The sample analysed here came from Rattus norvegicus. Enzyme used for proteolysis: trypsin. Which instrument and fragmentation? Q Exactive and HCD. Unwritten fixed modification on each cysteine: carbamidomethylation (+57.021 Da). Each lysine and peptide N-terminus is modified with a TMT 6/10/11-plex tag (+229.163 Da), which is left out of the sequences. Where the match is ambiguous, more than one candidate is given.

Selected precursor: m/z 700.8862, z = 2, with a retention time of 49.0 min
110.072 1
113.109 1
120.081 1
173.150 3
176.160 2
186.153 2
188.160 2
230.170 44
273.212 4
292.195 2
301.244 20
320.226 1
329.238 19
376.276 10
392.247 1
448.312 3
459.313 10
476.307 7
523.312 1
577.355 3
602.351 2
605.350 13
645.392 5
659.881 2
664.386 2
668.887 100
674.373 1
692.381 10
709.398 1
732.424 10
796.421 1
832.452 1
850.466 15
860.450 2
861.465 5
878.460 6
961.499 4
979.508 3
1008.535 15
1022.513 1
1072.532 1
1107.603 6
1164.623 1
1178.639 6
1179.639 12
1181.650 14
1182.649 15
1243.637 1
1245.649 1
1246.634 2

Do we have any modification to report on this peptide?
Yes, this peptide has oxidation on M6.

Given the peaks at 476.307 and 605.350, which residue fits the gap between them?
For a gap of 129.043, the match is glutamate (E), with residue mass 129.043.

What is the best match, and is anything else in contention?
VFESWM[+15.9949]K - 0.99

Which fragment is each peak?
- imm F, 120.081
- whole tag, 230.170
- a1, 301.244
- b1, 329.238
- y1, 376.276
- a2, 448.312
- y2-CH4SO, 459.313
- b2, 476.307
- y2, 523.312
- a3, 577.355
- b3, 605.350
- y3-CH4SO, 645.392
- a4, 664.386
- prec-CH4SO²⁺, 668.887
- b4-H2O, 674.373
- b4, 692.381
- y4-CH4SO, 732.424
- y4, 796.421
- a5, 850.466
- b5-H2O, 860.450
- y5-CH4SO, 861.465
- b5, 878.460
- b6-CH4SO, 961.499
- y6-CH4SO, 1008.535
- y6, 1072.532

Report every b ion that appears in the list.
b1, b2, b3, b4 and b5.

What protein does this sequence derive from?
H-2 class II histocompatibility antigen gamma chain (Cd74, P10247), residues 163 to 169.